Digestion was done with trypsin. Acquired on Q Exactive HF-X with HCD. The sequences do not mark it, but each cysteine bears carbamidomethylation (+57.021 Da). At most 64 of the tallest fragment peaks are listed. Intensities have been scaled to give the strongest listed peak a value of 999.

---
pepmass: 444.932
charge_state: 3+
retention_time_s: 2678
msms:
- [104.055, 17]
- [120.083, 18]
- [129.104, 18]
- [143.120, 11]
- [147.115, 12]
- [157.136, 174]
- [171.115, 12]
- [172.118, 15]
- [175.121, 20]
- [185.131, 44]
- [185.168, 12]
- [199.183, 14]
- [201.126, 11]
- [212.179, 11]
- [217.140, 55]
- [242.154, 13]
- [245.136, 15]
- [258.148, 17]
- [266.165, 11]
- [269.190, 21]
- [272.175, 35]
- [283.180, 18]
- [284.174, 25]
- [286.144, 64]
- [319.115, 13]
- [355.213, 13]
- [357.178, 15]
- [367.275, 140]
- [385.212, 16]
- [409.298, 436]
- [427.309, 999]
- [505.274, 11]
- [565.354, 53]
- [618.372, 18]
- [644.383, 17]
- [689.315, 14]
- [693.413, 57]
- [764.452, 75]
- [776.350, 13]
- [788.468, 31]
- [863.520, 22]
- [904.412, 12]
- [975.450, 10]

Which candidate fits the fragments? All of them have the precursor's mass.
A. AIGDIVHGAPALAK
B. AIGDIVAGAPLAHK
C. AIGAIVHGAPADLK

Select B (AIGDIVAGAPLAHK). Matched ions (b and y): 6 for A, 11 for B and 3 for C.

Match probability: 0.99
Assigned peaks:
ion	m/z
y1	147.115
y2	284.174
y3	355.213
y5	565.354
y5 2+	283.180
y7	693.413
y8	764.452
y9	863.520
b2	185.131
b3	242.154
b4	357.178
y1-H2O	129.104
y2-H2O	266.165
a2	157.136